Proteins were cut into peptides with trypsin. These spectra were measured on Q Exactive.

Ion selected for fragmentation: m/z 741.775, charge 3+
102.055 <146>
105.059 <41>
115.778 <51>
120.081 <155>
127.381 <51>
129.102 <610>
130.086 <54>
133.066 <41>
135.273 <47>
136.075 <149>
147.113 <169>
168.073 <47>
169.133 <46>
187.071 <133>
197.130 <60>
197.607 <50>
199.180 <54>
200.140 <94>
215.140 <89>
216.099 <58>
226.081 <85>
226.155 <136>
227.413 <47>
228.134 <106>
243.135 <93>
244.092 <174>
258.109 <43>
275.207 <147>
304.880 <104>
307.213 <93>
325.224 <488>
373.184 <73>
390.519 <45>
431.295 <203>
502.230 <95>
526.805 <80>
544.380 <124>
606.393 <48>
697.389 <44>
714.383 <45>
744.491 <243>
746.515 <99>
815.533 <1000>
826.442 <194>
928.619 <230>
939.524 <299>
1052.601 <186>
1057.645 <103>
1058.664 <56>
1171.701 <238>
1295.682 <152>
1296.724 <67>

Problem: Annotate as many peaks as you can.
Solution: y1 +K = 147.11; y2 +K = 275.21; y4 +GV = 431.30; y5 +L = 544.38; y7 +SL = 744.49; y8 +A = 815.53; y9 +I = 928.62; y10 +E = 1057.65; y11 +N = 1171.70; b2 +KP = 226.16; b3 +V = 325.22; b7 = 826.44; b8 +L = 939.52; b9 +L = 1052.60; b9++ = 526.81; b11 +NE = 1295.68; y1-H2O = 129.10; y1-NH3 = 130.09; b3-H2O = 307.21; int. LN-CO = 200.14; int. EL-CO = 215.14; int. NE-CO = 216.10; int. NE-H2O = 226.08; int. LN = 228.13; int. EL = 243.14; int. NE = 244.09; int. QE = 258.11; int. PFQ = 373.18; int. PFQE = 502.23; imm. E = 102.06; imm. F = 120.08

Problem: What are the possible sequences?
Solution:
#1 KPVPFQELLNEIASLLGVKK (0.99)